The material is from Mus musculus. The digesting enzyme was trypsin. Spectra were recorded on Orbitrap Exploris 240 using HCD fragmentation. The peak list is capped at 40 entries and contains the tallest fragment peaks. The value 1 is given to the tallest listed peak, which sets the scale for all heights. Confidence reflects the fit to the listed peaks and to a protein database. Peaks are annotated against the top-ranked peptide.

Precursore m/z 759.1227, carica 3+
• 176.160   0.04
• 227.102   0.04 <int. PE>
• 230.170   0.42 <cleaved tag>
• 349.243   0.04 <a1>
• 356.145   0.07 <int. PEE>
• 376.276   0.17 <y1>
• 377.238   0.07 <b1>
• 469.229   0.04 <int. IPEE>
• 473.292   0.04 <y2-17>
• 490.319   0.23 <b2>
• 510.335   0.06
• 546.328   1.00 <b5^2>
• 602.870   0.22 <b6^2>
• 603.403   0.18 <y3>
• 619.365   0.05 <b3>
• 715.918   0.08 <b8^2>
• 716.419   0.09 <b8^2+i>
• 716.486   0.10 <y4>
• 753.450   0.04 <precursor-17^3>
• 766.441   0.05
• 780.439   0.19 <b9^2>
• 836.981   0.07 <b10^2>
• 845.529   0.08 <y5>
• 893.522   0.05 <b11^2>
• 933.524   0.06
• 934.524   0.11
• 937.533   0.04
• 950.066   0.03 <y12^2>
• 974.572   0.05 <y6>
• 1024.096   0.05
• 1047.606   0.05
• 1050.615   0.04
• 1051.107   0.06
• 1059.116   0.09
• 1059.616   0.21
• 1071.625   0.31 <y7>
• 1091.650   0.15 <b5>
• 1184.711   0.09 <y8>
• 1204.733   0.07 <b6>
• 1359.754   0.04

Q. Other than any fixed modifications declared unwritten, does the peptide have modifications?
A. Yes, the peptide has a TMT 6/10/11-plex tag on the N-terminus, a TMT 6/10/11-plex tag on K4 and a TMT 6/10/11-plex tag on K13.

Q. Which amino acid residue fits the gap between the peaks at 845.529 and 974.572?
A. Peak-to-peak difference 129.043; matches glutamate (E), residue mass 129.043.

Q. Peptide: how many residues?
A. It contains 13 residues.

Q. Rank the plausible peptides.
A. (+229.16)-FLEK(+229.16)DIPEEILNK(+229.16)
Probability correct: 99%

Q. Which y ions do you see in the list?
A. y1, y3, y4, y5, y6, y7, y8 and y12.

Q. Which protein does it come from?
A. Sulfotransferase 1 family member D1 (Sult1d1, Q3UZZ6), residues 210 to 222.

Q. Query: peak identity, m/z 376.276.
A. At m/z 376.276 the ion is y1, which denotes the last residue (K), charge 1+.